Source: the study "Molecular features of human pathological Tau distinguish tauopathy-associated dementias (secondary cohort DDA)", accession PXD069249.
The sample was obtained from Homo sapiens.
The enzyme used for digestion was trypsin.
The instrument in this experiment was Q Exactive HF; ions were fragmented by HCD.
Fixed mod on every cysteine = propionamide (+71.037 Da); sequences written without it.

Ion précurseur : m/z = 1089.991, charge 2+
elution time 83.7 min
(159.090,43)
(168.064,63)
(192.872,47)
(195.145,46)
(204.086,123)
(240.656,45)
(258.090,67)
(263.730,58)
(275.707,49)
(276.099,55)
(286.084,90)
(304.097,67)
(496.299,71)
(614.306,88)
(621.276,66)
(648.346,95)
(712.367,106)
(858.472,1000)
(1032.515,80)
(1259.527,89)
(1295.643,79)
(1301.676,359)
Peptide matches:
1. ECDTDGWTNDIPICEVVK (prob. 0.60)
Identified fragments:
(159.090,43) imm W
(168.064,63) ?
(192.872,47) ?
(195.145,46) ?
(204.086,123) ?
(240.656,45) ?
(258.090,67) ?
(263.730,58) ?
(275.707,49) ?
(276.099,55) a(2)
(286.084,90) b(2)-H2O
(304.097,67) b(2)
(496.299,71) ?
(614.306,88) ?
(621.276,66) ?
(648.346,95) y(5)
(712.367,106) int(PICEVV)
(858.472,1000) y(7)
(1032.515,80) ?
(1259.527,89) ?
(1295.643,79) ?
(1301.676,359) y(11)